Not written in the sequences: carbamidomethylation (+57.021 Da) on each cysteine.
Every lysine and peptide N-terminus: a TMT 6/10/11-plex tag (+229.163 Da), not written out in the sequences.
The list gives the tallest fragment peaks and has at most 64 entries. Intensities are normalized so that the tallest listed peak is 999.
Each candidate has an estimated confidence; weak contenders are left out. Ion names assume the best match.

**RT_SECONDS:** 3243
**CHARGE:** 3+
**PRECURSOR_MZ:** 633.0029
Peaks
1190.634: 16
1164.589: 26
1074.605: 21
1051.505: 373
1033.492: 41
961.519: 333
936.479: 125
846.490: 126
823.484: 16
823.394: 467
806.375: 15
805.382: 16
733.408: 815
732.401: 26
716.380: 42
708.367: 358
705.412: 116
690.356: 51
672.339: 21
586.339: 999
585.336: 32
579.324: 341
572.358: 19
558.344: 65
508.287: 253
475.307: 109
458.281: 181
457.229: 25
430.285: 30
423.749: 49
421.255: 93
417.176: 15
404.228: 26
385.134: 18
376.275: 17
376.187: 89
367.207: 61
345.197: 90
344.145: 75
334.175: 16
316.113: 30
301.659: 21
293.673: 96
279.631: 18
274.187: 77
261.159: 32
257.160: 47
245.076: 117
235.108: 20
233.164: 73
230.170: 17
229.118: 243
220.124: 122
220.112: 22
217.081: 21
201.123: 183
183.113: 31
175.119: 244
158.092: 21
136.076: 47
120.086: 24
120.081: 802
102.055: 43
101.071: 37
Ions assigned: 175.119 [y1], 274.187 [y2], 421.255 [y3], 508.287 [y4], 579.324 [y5], 708.367 [y6], 823.394 [y7], 936.479 [y8], 1051.505 [y9], 1164.589 [y10], 345.197 [b1], 458.281 [b2], 586.339 [b3], 733.408 [b4], 846.490 [b5], 961.519 [b6], 1074.605 [b7], 158.092 [y1-NH3], 257.160 [y2-NH3], 404.228 [y3-NH3], 690.356 [y6-H2O], 805.382 [y7-H2O], 1033.492 [y9-H2O], 716.380 [b4-NH3], 430.285 [a2], 558.344 [a3], 705.412 [a4], 201.123 [int ID-CO], 217.081 [int DE-CO], 229.118 [int ID], 233.164 [int FI-CO], 235.108 [int SF], 245.076 [int DE], 261.159 [int FI], 316.113 [int DEA], 334.175 [int SFV], 344.145 [int DLD], 376.187 [int FID], 457.229 [int IDLD], 101.071 [imm Q], 102.055 [imm E], 120.081 [imm F], 230.170 [cleaved tag]
Candidates:
#1 DLQFIDLDEASFVR [confident]
Modifications: only the fixed ones; Theoretical neutral mass: 1895.9832 Da; Mass error: +1.9 ppm; Backbone bonds with an ion: 13 of 13; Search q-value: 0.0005; Neutral mass: 1895.987 Da; Order taken from the database: none

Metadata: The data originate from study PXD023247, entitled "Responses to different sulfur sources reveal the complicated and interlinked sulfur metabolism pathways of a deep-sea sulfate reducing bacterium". organism=Oceanidesulfovibrio marinus. The sample: run type: fraction series; strain: CS1; material: cells. Proteolysis: trypsin. Spectra from Q Exactive Plus, fragmentation method HCD.